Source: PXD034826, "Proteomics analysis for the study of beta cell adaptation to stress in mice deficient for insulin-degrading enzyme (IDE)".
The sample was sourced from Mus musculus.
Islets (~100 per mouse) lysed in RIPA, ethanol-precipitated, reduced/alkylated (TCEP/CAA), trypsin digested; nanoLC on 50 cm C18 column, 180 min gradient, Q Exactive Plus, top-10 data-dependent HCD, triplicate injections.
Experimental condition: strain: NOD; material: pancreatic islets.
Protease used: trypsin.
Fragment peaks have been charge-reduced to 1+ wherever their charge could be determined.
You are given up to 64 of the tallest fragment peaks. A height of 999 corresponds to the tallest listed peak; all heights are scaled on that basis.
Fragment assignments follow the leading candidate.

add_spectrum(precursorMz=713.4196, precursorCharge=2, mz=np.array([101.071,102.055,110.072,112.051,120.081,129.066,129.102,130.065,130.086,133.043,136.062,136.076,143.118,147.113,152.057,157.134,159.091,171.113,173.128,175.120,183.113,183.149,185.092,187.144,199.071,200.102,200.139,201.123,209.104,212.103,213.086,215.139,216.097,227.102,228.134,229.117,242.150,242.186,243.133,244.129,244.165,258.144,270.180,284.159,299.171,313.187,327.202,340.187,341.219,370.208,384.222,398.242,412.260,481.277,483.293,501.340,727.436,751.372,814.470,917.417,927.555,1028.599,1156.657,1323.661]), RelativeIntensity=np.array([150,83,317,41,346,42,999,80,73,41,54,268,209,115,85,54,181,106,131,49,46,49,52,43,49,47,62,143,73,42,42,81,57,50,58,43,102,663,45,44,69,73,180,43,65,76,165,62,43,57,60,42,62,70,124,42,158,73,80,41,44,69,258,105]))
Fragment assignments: a1 at 129.102, a2 at 242.186, y11 at 1156.657, int LG-CO at 143.118, b2 at 270.180, b3 at 327.202, y6 at 727.436, immonium Q at 101.071, int LS at 201.123, int LS-CO at 173.128, y1 at 147.113, int LG at 171.113, int IQ at 242.150, immonium E at 102.055, int TL at 215.139, y7 at 814.470, y2-NH3 at 258.144, y1-NH3 at 130.086, b5-H2O at 481.277, y9 at 1028.599, int PEL at 340.187, int SP at 185.092, int PE at 227.102, int LS-H2O at 183.113, int EL at 243.133, y8 at 927.555, int TL-CO at 187.144, b4 at 398.242, int GA at 129.066, y4 at 501.340
Possible sequences: {"(cam)-VLGATLSPELIQK": "likely"}